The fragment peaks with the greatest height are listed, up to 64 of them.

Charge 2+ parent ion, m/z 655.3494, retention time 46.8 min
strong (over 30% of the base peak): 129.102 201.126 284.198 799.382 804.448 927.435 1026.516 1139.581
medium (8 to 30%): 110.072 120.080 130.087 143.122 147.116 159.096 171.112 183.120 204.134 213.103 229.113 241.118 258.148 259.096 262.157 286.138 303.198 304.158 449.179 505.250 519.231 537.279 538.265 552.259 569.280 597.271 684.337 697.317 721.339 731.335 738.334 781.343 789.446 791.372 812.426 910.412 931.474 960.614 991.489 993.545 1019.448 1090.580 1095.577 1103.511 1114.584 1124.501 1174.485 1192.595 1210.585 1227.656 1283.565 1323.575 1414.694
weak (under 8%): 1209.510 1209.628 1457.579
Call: GLIVQDFWFGK, probability 0.99
Chemical formula: C65H92N14O15
Mass error: -1.8 ppm
Backbone bonds with an ion: 7 of 10
Protein match: 5'-nucleotidase (M9WFX8)
Location: 288-298
Peak assignments: [(120.080, "immonium F"), (129.102, "y1-H2O+"), (130.087, "y1-NH3+"), (171.112, "b2+"), (204.134, "y2+"), (284.198, "b3+"), (449.179, "int DFW"), (505.250, "y8-NH3++"), (537.279, "y4+"), (684.337, "y5+"), (799.382, "y6+"), (910.412, "y7-NH3+"), (927.435, "y7+"), (1026.516, "y8+"), (1139.581, "y9+")]

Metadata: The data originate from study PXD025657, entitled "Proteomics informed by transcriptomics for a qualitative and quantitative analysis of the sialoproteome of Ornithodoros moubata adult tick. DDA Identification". organism=Ornithodoros moubata. The digestion used trypsin. The instrument was TripleTOF 6600.